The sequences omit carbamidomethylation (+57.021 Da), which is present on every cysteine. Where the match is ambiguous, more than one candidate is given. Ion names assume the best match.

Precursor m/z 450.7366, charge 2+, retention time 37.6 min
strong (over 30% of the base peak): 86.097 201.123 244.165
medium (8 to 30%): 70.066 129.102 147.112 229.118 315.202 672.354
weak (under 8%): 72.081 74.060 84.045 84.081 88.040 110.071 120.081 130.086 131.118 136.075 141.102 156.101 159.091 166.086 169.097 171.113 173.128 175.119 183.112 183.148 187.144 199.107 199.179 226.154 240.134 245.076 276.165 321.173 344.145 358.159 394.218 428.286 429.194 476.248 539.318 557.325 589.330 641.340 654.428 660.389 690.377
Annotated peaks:
70.07 → imm(P)
84.05 → imm(E-H2O)
84.08 → imm(K-NH3)
86.10 → imm(L/I)
88.04 → a1
129.10 → y1-H2O
130.09 → y1-NH3
141.10 → int AP-CO
147.11 → y1
169.10 → int AP
201.12 → a2
226.15 → y2-H2O
229.12 → b2
244.17 → y2
245.08 → int DE
315.20 → y3
344.15 → b3
358.16 → int IDE
428.29 → y4
429.19 → int DEIA
539.32 → y5-H2O
557.33 → y5
672.35 → y6
First choice: DIDEIAPK (99%)
Mods: none
Formula: C39H65N9O15
Share of listed intensity explained: 79%
Backbone bonds with an ion: 6 of 7
Stretches of unproven order: D1-I2

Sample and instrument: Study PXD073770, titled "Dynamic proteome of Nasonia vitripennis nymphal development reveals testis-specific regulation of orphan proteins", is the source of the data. This one is from Nasonia vitripennis. Peptides were generated by digestion with trypsin. The spectra were recorded on Q Exactive HF.